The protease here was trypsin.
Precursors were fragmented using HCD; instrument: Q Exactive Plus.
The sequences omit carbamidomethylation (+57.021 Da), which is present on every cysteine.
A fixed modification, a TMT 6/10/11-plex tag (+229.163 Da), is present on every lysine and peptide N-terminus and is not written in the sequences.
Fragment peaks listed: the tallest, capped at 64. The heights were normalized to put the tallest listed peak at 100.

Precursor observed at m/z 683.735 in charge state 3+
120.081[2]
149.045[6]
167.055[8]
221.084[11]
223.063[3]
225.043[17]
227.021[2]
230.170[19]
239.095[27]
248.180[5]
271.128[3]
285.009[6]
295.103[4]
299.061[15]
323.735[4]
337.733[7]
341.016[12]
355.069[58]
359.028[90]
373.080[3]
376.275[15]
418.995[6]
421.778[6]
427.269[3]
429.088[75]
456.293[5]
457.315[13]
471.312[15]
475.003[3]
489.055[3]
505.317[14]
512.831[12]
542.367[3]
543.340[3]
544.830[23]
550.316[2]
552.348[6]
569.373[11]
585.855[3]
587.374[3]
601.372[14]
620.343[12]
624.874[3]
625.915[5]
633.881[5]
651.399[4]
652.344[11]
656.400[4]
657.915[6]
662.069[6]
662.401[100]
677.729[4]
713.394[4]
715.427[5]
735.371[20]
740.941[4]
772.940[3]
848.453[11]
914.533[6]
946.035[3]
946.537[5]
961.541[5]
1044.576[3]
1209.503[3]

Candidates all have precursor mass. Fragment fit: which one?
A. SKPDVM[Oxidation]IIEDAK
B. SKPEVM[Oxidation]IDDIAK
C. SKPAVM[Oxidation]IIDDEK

Candidate C, SKPAVM[Oxidation]IIDDEK.

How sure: secure, 99%
Matched peaks: y_1 = 376.28 | y_2 = 505.32 | y_3 = 620.34 | y_4 = 735.37 | y_5 = 848.45 | y_6 = 961.54 | b_2^2 = 337.73 | b_4^2 = 421.78 | b_5^2 = 471.31 | b_6^2 = 544.83 | b_7^2 = 601.37 | b_8^2 = 657.92 | b_9^2 = 715.43 | b_10^2 = 772.94 | y_7-CH4SO = 1044.58 | precursor-CH4SO^3 = 662.40 | precursor-H2O^3 = 677.73 | whole tag = 230.17